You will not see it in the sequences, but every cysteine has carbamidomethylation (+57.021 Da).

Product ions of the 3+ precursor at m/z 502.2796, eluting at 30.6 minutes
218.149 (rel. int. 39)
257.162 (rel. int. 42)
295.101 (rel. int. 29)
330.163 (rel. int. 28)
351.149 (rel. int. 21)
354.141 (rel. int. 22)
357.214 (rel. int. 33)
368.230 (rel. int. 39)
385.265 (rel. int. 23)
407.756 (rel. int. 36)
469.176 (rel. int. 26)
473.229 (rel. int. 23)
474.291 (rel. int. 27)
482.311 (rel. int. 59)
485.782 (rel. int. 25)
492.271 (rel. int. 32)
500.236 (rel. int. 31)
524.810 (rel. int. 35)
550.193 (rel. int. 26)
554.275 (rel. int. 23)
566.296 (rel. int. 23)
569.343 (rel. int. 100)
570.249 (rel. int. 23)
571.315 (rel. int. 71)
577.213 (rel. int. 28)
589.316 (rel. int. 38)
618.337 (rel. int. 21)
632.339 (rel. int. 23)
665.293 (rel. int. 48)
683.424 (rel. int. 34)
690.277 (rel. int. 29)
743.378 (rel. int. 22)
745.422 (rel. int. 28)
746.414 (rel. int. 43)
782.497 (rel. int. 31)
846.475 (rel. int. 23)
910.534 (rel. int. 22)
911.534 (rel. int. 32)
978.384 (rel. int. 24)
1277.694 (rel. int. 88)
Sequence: NITEHEVISPPLR
Chance of being right: 90%
Also possible: none close
PTMs: none
Chemical formula: C66H109N19O21
Calculated mass: 1503.8045 Da
Precursor mass error: +8.2 ppm
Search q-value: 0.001
Precursor neutral mass: 1503.817 Da
Stretches of unproven order: N1-I2, T3-H5, E6-I8, P10-R13
Labelled peaks: 368.230 [y3-NH3], 482.311 [y4], 569.343 [y5], 910.534 [y8], 1277.694 [y11]

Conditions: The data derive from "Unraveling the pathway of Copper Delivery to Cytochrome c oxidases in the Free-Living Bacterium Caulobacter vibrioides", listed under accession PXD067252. Species of origin: Caulobacter vibrioides NA1000. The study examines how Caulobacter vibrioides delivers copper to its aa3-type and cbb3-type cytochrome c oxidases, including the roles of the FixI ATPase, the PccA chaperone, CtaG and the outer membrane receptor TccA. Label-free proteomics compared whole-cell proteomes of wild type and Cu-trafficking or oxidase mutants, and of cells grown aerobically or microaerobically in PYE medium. Sample conditions: strain: NA1000; material: whole cells. Digested with trypsin. The mass spectrometer used for acquisition was timsTOF Pro.